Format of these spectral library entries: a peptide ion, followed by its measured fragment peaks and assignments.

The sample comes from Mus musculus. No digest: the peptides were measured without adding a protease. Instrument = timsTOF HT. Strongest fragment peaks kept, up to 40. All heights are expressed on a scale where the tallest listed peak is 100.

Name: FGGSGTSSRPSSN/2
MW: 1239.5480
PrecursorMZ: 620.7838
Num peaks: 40
200.100 11
331.141 19 b4-H2O
349.147 20 b4
360.168 14
383.076 12
383.084 13
404.176 38 y4
414.177 12
449.177 13
479.229 17
484.750 12
489.209 38 b6-H2O
501.226 15
507.216 12 b6
509.733 14 y11-H2O^2
529.250 19
535.594 18
538.245 52 y12-H2O^2
547.244 19 y12^2
563.993 11
581.662 12
590.850 12
602.765 22
603.290 11
611.778 71 parent-H2O^2
612.274 100 parent-NH3^2
612.765 14
615.648 13
647.312 52 y6
685.352 14
692.371 11
715.857 13
734.347 84 y7
750.865 13
759.369 28
835.391 70 y8
837.375 18
837.390 28 b9
892.406 75 y9
979.443 12 y10
Match confidence: secure, 99%

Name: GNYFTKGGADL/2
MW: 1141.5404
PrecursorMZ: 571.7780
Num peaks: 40
283.140 11
290.113 25
301.113 6 int GGAD
335.139 8 b3
336.137 10
344.190 6 int TKGG
380.176 6
387.251 6
388.693 6
414.197 6 y5-H2O
429.211 12
432.207 6 y5
437.184 22
448.225 6
456.217 5
464.216 7
512.249 8
525.760 6
545.254 6
547.315 7
554.263 7
560.304 44 y6
562.304 6
562.771 6 parent-H2O^2
563.269 7 parent-NH3^2
566.229 9 b5-NH3
583.251 9 b5
597.300 6
661.352 100 y7
677.318 9
677.332 11
678.322 10
762.886 5
808.422 85 y8
809.444 6
826.393 6
840.385 13
953.462 8
971.482 20 y9
1011.451 7 b10
Match confidence: secure, 99%